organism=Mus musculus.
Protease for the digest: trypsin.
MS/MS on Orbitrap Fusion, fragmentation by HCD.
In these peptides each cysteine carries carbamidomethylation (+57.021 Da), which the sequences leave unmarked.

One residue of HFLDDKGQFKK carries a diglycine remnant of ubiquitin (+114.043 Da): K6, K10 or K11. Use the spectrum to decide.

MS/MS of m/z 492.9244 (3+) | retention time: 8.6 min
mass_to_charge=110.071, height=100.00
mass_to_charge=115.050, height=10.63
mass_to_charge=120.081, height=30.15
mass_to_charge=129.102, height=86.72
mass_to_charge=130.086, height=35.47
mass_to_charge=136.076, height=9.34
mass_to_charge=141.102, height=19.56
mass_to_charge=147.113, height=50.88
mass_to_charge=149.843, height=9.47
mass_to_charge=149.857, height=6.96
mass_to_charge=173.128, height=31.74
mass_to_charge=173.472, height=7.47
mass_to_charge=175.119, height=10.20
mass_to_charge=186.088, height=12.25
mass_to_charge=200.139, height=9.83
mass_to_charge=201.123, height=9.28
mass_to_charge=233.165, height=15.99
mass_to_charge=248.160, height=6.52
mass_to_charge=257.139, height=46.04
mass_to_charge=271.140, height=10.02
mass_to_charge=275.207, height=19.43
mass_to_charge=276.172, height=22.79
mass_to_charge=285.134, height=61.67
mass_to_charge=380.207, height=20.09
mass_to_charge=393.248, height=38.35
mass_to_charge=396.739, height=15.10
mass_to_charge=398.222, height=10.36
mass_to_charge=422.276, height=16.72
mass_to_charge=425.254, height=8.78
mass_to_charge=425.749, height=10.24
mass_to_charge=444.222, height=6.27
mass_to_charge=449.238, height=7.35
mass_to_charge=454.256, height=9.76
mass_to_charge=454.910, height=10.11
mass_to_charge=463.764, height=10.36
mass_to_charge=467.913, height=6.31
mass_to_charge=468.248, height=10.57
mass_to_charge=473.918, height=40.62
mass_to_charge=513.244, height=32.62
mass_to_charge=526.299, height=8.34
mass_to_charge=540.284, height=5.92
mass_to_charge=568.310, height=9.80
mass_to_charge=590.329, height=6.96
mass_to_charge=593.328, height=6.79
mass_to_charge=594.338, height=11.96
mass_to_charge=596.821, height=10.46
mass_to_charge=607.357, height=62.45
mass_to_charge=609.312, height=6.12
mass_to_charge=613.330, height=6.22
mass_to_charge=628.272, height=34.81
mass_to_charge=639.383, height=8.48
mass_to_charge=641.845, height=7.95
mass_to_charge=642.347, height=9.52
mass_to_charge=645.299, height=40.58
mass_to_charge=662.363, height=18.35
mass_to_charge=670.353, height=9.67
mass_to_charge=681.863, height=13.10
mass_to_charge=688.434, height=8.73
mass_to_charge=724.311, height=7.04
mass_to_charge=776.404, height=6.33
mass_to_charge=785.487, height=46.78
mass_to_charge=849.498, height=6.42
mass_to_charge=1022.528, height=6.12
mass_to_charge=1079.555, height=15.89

K6 is the modified position, so the peptide reads HFLDDK(gg)GQFKK. What is seen for y2 at 275.207, y3 at 422.276 and y5 at 607.357 fits K6 and does not fit K10. The ions y1 at 147.113, y2 at 275.207 and y5 at 607.357 fit K6 and not K11.

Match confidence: very high
Peaks accounted for:
110.071 imm(H)
120.081 imm(F)
129.102 y1-H2O
130.086 y1-NH3
147.113 y1
186.088 int(GQ)
257.139 a2
275.207 y2
276.172 int(FK)
285.134 b2
380.207 b3-H2O
398.222 b3
422.276 y3
425.254 y6++
513.244 b4
540.284 y8++
590.329 y5-NH3
596.821 y9++
607.357 y5
628.272 b5
670.353 y10++
849.498 y6
1079.555 y8